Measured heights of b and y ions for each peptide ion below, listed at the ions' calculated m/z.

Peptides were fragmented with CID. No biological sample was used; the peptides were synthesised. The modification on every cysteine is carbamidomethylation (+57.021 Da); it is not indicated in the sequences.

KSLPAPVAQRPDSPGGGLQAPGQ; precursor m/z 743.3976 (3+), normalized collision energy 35
301.151; 16.0 y3
372.188; 4.0 y4
524.817; 2.0 b10++
630.857; 2.0 b12++
674.373; 3.0 b13++
864.973; 4.0 b18++
866.442; 2.0 y18++
929.003; 19.0 b19++
950.487; 1.0 y20++
964.521; 100.0 b20++
1041.558; 4.0 b22++

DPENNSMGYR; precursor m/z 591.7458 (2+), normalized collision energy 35
175.119; 12.9 y1
213.087; 12.9 b2
338.182; 14.5 y2
342.130; 24.2 b3
395.204; 64.5 y3
421.185; 1.6 y7++
456.173; 21.0 b4
485.706; 11.3 y8++
526.244; 46.8 y4
534.232; 100.0 y9++
570.215; 40.3 b5
613.276; 43.6 y5
657.247; 14.5 b6
727.319; 51.6 y6
788.288; 16.1 b7
841.362; 75.8 y7
845.309; 4.8 b8
970.405; 27.4 y8
1008.373; 30.6 b9

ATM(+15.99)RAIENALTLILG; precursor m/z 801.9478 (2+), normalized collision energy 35
594.806; 6.0 b11++
642.388; 44.0 y12++
651.348; 24.0 b12++
700.460; 6.0 y7
707.890; 100.0 b13++
715.905; 1.0 y13++
764.432; 67.0 b14++
766.429; 1.0 y14++
1087.556; 3.0 b10
1188.604; 1.0 b11
1301.688; 3.0 b12

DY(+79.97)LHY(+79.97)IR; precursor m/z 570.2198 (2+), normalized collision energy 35
175.119; 11.0 y1
288.203; 22.0 y2
334.649; 14.0 y4++
359.064; 61.0 b2
391.191; 21.0 y5++
426.622; 6.0 b5++
472.148; 17.0 b3
483.164; 4.0 b6++
512.706; 83.0 y6++
531.233; 100.0 y3
609.207; 31.0 b4
668.292; 80.0 y4
781.376; 45.0 y5
852.237; 19.0 b5
965.321; 17.0 b6

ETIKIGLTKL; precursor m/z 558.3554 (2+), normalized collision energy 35
231.098; 7.7 b2
260.197; 30.8 y2
361.245; 15.4 y3
386.768; 15.4 y7++
443.310; 30.8 y8++
472.277; 7.7 b4
474.329; 38.5 y4
492.808; 76.9 b9++
493.834; 46.1 y9++
531.350; 100.0 y5
585.361; 23.1 b5
642.382; 15.4 b6
644.434; 53.9 y6
755.466; 23.1 b7
772.529; 46.1 y7
856.514; 23.1 b8
885.613; 23.1 y8
984.609; 15.4 b9

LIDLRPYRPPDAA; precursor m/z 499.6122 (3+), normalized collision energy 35
227.175; 5.0 b2
342.202; 1.0 b3
354.724; 3.0 b6++
455.286; 4.0 b4
514.306; 13.0 b8++
578.317; 7.0 y10++
626.326; 2.0 y6
635.831; 100.0 y11++
668.872; 2.0 b11++
692.373; 9.0 y12++
704.391; 5.0 b12++

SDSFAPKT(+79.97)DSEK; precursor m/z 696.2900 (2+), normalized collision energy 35
203.066; 2.0 b2
276.155; 2.0 y2
290.098; 5.0 b3
363.187; 32.0 y3
437.167; 2.0 b4
442.692; 6.0 y7++
478.214; 19.0 y4
508.204; 23.0 b5
551.744; 10.0 y9++
595.260; 85.0 y10++
605.257; 3.0 b6
652.774; 3.0 y11++
659.228; 5.0 y5
733.352; 16.0 b7
787.323; 20.0 y6
884.376; 100.0 y7
914.366; 1.0 b8
955.413; 26.0 y8
1029.392; 17.0 b9
1102.482; 3.0 y9
1116.425; 1.0 b10
1189.514; 1.0 y10
1245.467; 5.0 b11

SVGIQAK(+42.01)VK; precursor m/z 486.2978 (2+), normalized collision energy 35
147.113; 3.0 y1
187.108; 22.0 b2
244.129; 8.0 b3
246.181; 4.0 y2
308.195; 2.0 y5++
357.213; 16.0 b4
393.248; 15.0 y7++
416.287; 7.0 y3
442.782; 2.0 y8++
556.309; 2.0 b6
615.382; 47.0 y5
726.414; 3.0 b7
728.466; 4.0 y6
785.488; 100.0 y7
825.483; 9.0 b8